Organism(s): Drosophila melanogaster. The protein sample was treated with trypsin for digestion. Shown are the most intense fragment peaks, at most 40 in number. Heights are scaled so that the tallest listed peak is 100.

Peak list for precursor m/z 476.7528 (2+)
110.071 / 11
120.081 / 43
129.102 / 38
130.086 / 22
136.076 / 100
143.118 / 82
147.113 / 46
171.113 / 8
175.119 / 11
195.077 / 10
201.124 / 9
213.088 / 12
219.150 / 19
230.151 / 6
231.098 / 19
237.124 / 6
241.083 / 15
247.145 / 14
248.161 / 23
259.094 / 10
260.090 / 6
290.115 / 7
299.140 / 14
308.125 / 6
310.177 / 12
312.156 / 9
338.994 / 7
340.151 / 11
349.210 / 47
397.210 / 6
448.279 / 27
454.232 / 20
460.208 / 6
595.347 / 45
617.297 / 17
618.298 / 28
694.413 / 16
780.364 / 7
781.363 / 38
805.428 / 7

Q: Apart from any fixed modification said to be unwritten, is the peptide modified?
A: Negative.

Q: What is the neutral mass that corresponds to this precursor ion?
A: Neutral mass = 2 × (m/z − 1.00728) = 951.491 Da.

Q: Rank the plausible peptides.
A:
- EEVFVTTK, 0.99

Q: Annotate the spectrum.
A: 120.081: imm(F) | 129.102: y1-H2O | 130.086: y1-NH3 | 147.113: y1 | 230.151: y2-H2O | 231.098: a2 | 241.083: b2-H2O | 248.161: y2 | 259.094: b2 | 340.151: b3-H2O | 349.210: y3 | 448.279: y4 | 595.347: y5 | 694.413: y6
Apparently also in the isolation window: GIYYGSYK/2 at m/z 475.73, with 171.113: b2 | 310.177: y2 | 397.210: y3 | 454.232: y4 | 617.297: y5 | 780.364: y6